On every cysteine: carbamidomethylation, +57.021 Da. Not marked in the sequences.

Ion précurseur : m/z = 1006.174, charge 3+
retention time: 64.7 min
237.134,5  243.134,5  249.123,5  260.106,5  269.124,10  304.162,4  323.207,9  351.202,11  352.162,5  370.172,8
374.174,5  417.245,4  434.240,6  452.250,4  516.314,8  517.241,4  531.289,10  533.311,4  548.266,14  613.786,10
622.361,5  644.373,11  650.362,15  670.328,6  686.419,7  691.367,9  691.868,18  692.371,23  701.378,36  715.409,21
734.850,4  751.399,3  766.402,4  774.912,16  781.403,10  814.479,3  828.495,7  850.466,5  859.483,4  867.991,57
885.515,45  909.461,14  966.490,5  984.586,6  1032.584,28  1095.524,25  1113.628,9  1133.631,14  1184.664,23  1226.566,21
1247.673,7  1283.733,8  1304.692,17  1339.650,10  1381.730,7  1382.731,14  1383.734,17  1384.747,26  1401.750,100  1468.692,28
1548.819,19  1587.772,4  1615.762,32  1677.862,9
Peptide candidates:
  VHGLSGVMQGEMLEFPGNTFGLALNLER 0.99
Mods: none
Molecular formula: C133H210N36O40S2
Monoisotopic mass: 3015.4946 Da
Matched intensity: 75%
Bonds covered: 21 of 27
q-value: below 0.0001
Source protein: ATP synthase subunit alpha (atpA, Q0K5M5)
Residues: 41-68
Organism: Cupriavidus necator
Precursor neutral mass: 3015.500 Da
Residues the ladder does not order: V1-H2, G3-V7, E27-R28
Peak identities: 304.162 (y2+); 417.245 (y3+); 531.289 (y4+); 644.373 (y5+); 715.409 (y6+); 828.495 (y7+); 885.515 (y8+); 1032.584 (y9+); 1133.631 (y10+); 1247.673 (y11+); 1304.692 (y12+); 1401.750 (y13+); 701.378 (y13++); 1548.819 (y14+); 774.912 (y14++); 1677.862 (y15+); 237.134 (b2+); 650.362 (b7+); 781.403 (b8+); 909.461 (b9+); 966.490 (b10+); 1095.524 (b11+); 548.266 (b11++); 1226.566 (b12+); 613.786 (b12++); 1339.650 (b13+); 670.328 (b13++); 1468.692 (b14+); 734.850 (b14++); 1615.762 (b15+); 1383.734 (y13-H2O+); 692.371 (y13-H2O++); 766.402 (y14-NH3++); 1587.772 (a15+); 243.134 (internal LE); 249.123 (internal TF); 260.106 (internal MQ); 269.124 (internal PGN); 370.172 (internal PGNT); 374.174 (internal EML); 517.241 (internal PGNTF); 1384.747 (y13-H2O+ M+1)

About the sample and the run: Sample organism: Cupriavidus necator H16. The sample: strain: H16 (DSM 428); genome: GCA_000009285.2; material: whole cells; setting: chemostat steady state; medium: minimal medium, ammonium limitation (fructose carbon source); dilution rate: 0.25 per hour. Protease for the digest: trypsin. Fragmentation: HCD; instrument: Q Exactive HF.